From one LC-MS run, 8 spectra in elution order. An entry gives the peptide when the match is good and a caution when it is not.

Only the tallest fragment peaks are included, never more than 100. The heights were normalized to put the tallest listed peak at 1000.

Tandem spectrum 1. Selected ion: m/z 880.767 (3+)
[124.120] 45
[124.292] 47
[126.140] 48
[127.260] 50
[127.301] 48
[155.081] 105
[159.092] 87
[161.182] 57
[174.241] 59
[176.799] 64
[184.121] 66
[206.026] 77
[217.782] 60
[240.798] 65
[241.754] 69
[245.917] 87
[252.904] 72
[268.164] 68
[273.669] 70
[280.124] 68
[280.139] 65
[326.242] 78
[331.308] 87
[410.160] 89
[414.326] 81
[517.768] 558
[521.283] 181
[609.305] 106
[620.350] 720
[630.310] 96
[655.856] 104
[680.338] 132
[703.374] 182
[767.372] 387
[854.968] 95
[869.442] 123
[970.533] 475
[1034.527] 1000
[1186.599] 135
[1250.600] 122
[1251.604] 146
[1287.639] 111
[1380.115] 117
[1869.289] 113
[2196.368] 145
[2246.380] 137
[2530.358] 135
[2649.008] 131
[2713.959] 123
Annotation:
609.305: y(5)
680.338: y(6) +A
767.372: y(7) +S
1034.527: y(10) +PGL
517.768: y(10)++
1250.600: y(12) +TD
521.283: b(5)
620.350: b(6) +V
703.374: y(7)-CH4SO
970.533: y(10)-CH4SO
1186.599: y(12)-CH4SO
155.081: internal PG
268.164: internal AVP
280.139: internal AHA
1251.604: y(12) 13C
Match: IQAHAVPDGN(+0.98)GGGTITDPGLSASTM(+15.99)VR picked at isotope +1, moderate, 80% / IQAHAVPDGNGGGTITDPGLSASTM(+15.99)VR picked at isotope +2, very weak, 10%
The extra dalton could be deamidation or an isotope peak.

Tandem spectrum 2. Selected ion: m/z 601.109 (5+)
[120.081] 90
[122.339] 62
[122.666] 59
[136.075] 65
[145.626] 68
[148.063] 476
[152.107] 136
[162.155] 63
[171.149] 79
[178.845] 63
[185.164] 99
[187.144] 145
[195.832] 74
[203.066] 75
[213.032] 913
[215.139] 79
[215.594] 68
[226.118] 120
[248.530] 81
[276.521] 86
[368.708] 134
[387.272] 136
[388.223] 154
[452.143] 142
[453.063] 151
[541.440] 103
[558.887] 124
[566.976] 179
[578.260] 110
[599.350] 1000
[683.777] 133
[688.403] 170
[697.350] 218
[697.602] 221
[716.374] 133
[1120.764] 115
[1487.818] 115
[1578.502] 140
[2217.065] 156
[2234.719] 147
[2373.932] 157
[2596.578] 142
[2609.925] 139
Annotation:
387.272: y(3) +LVR
599.350: y(5) +PD
368.708: y(6)++ +H
566.976: y(15)+++
215.139: b(2) +LT
187.144: a(2)
578.260: internal PDDLH
Match: LTPADDSHQSLHPQIALPDDLHPDLVR picked at isotope +1, weak, 50%

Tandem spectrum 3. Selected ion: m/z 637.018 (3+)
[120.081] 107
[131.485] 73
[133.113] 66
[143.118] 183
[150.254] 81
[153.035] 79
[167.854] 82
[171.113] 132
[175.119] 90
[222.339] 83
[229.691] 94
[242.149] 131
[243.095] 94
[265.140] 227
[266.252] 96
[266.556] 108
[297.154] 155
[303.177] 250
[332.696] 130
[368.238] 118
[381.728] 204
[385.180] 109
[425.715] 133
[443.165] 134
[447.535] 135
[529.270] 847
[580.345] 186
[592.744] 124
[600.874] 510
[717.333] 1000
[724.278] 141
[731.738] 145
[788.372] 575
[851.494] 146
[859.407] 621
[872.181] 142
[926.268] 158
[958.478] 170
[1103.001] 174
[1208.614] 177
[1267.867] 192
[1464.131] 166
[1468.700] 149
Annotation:
175.119: y(1) +R
303.177: y(2) +Q
529.270: y(4) +PE
265.140: y(4)++
717.333: y(6) +GM
788.372: y(7) +A
859.407: y(8) +A
958.478: y(9) +V
171.113: b(2) +VA
851.494: b(9)
143.118: a(2)
242.149: internal VAA
580.345: internal PAVVNV
Match: VAPAVVNVTVVAAGMPEQR picked at isotope +1, very strong, 98%

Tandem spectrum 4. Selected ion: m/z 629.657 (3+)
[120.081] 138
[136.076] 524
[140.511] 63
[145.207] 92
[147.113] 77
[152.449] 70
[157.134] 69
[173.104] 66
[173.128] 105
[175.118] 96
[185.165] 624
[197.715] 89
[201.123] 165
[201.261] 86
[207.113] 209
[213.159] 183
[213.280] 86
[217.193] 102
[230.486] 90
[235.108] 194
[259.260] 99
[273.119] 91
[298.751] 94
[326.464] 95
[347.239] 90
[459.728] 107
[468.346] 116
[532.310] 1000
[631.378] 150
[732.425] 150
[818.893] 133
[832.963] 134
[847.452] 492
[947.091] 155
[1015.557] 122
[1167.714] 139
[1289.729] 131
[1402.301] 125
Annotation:
147.113: y(1) +K
532.310: y(5)
631.378: y(6) +V
732.425: y(7) +T
847.452: y(8) +D
213.159: b(2) +VI
185.165: a(2)
173.128: internal IS-CO
201.123: internal IS
207.113: internal SF-CO
235.108: internal SF
273.119: internal GSQ
120.081: immonium F
136.076: immonium Y
Match: VISFENYSVDTVGSQIK picked at isotope +1, strong, 90%

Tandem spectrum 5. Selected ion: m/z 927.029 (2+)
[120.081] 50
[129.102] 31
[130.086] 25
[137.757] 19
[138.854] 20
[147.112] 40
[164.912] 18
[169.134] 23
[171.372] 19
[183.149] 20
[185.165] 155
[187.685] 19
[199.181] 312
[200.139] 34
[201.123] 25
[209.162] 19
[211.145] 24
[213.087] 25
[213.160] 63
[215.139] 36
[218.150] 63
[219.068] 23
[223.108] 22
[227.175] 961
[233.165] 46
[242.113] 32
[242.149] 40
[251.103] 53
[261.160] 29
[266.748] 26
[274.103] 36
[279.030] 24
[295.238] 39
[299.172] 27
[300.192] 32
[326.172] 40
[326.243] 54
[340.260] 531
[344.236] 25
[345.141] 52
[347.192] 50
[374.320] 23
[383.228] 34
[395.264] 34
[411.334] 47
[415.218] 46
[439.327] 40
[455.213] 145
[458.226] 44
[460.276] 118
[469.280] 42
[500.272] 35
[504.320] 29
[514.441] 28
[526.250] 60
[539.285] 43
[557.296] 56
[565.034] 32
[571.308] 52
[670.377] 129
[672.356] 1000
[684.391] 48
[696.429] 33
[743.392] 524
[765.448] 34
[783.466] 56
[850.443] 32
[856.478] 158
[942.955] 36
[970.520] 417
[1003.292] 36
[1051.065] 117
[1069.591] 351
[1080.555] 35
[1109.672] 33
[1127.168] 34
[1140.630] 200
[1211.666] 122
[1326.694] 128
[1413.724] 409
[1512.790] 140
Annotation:
147.112: y(1) +K
218.150: y(2) +A
347.192: y(3) +E
460.276: y(4) +L
672.356: y(6) +PD
743.392: y(7) +A
856.478: y(8) +I
970.520: y(9) +N
1069.591: y(10) +V
1140.630: y(11) +A
1211.666: y(12) +A
1326.694: y(13) +D
1413.724: y(14) +S
1512.790: y(15) +V
227.175: b(2) +LL
340.260: b(3) +L
439.327: b(4) +V
783.466: b(8)
129.102: y(1)-H2O
130.086: y(1)-NH3
200.139: y(2)-H2O
201.123: y(2)-NH3
557.296: y(5)-H2O
765.448: b(8)-H2O
199.181: a(2)
411.334: a(4)
185.165: internal LV-CO
213.087: internal PD
213.160: internal LV
242.149: internal AAV
274.103: internal SDA
299.172: internal NIA
300.192: internal LVS
326.172: internal PDL
326.243: internal LLV
345.141: internal SDAA
415.218: internal LVSD
455.213: internal PDLE
526.250: internal PDLEA
Match: LLLVSDAAVNIAPDLEAK picked at isotope +1, very strong, 99%

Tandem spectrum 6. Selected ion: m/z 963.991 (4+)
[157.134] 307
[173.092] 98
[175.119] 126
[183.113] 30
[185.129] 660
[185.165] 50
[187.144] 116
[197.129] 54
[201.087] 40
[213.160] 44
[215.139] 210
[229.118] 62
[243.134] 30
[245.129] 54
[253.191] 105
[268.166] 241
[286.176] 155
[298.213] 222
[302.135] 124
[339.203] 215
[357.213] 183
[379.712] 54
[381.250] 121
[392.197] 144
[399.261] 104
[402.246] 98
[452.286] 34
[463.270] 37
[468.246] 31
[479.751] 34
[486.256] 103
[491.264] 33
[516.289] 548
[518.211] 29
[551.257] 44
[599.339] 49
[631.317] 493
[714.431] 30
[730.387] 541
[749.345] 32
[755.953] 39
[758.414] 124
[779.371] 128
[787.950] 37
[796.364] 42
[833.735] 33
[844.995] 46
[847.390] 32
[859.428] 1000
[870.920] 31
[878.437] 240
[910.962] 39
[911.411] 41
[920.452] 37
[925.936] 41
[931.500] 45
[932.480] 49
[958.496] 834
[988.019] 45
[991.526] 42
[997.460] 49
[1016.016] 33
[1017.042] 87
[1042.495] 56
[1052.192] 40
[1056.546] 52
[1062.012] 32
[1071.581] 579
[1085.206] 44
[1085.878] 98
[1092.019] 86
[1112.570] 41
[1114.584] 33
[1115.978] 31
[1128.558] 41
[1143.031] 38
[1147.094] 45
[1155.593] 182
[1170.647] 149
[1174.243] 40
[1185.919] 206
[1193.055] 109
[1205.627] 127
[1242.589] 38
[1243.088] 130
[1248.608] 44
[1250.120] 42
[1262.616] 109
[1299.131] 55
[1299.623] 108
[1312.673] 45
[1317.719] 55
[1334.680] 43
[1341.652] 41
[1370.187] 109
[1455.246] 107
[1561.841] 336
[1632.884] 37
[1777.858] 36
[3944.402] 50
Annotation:
175.119: y(1) +R
402.246: y(4) +GAV
516.289: y(5) +N
631.317: y(6) +D
730.387: y(7) +V
859.428: y(8) +E
958.496: y(9) +V
479.751: y(9)++
1071.581: y(10) +L
1170.647: y(11) +V
1317.719: y(12) +F
1561.841: y(14) +PF
1632.884: y(15) +A
1155.593: y(21)++
1312.673: y(24)++ +SQV
1370.187: y(25)++ +D
1455.246: y(27)++ +GL
1085.206: y(30)+++ +TDQ
1777.858: y(33)++ +TAE
185.129: b(2) +IA
298.213: b(3) +I
399.261: b(4) +T
599.339: b(6) +AE
1341.652: b(25)++
381.250: b(4)-H2O
452.286: b(5)-H2O
157.134: a(2)
173.092: internal TA
185.165: internal VL-CO
187.144: internal IT-CO
197.129: internal IT-H2O
201.087: internal AE
213.160: internal VL
215.139: internal IT
229.118: internal LD
245.129: internal PF
268.166: internal AIT-H2O
286.176: internal AIT
302.135: internal TAE
357.213: internal AITA
392.197: internal PFF
491.264: internal PFFV
Match: IAITAETDQGLDSQVAQHFGHAPFFVLVEVDNGAVR picked at isotope +1, very strong, 99%

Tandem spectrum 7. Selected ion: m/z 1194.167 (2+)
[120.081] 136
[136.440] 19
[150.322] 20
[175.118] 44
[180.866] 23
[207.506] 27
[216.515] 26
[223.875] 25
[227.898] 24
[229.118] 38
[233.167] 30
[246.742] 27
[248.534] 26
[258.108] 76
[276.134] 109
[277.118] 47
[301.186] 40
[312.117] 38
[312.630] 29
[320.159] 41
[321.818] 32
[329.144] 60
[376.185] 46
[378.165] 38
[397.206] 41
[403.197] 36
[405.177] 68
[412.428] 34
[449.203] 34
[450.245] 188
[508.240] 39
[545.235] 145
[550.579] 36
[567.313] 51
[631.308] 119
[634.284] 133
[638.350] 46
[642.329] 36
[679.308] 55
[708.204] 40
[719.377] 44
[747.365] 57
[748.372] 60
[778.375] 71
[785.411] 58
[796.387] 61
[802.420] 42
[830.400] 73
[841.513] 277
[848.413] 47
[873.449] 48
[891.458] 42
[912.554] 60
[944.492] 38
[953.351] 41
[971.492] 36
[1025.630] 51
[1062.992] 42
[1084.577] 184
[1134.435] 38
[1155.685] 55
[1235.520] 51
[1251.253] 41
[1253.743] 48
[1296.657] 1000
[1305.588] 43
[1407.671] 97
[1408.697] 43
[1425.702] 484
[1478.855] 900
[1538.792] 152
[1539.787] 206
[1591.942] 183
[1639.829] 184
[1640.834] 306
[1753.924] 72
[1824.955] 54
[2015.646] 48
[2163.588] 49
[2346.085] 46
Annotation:
841.513: y(8)
912.554: y(9) +A
1025.630: y(10) +L
1253.743: y(12) +VE
1478.855: y(14) +PQ
1591.942: y(15) +L
320.159: b(3) +FTA
796.387: b(7)
403.197: b(4)-H2O
679.308: b(6)-H2O
778.375: b(7)-H2O
891.458: b(8)-H2O
376.185: internal FEV
378.165: internal TFE
449.203: internal ATFE
567.313: internal PQVEL
638.350: internal PQVELA
120.081: immonium F
Match: FTATFEVLPQVELAPLTGQVVK, strong, 90%

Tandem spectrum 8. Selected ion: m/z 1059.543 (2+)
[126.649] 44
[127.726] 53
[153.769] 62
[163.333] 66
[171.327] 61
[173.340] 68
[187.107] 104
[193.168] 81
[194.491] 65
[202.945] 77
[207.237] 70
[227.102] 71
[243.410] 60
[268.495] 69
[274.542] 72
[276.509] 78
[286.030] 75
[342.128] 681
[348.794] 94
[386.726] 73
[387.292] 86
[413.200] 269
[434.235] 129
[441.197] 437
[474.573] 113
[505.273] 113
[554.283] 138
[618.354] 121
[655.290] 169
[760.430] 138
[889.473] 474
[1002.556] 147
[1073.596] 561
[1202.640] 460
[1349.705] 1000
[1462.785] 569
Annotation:
434.235: y(4)
505.273: y(5) +A
618.354: y(6) +L
760.430: y(8) +AA
889.473: y(9) +E
1002.556: y(10) +I
1073.596: y(11) +A
1202.640: y(12) +E
1349.705: y(13) +F
1462.785: y(14) +I
441.197: b(4)
655.290: b(6) +DV
187.107: a(2)
413.200: a(4)
227.102: internal PE
342.128: internal PED
554.283: internal PEDVI
Match: DVPEDVIFEAIEAALASATR picked at isotope +1, very strong, 99%

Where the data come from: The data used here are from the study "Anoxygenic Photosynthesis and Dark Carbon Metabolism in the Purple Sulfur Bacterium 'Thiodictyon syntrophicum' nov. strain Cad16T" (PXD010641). The sample under study is from Candidatus Thiodictyon syntrophicum str. Cad16. Recorded for this sample: strain: Cad16T; genome: GCA_002813775.1; material: cells from in situ dialysis bag culture; medium: autotrophic Pfennig's medium II; setting: Lake Cadagno chemocline, in situ. The digesting enzyme was trypsin. The instrument was Q Exactive, and the fragmentation method was HCD.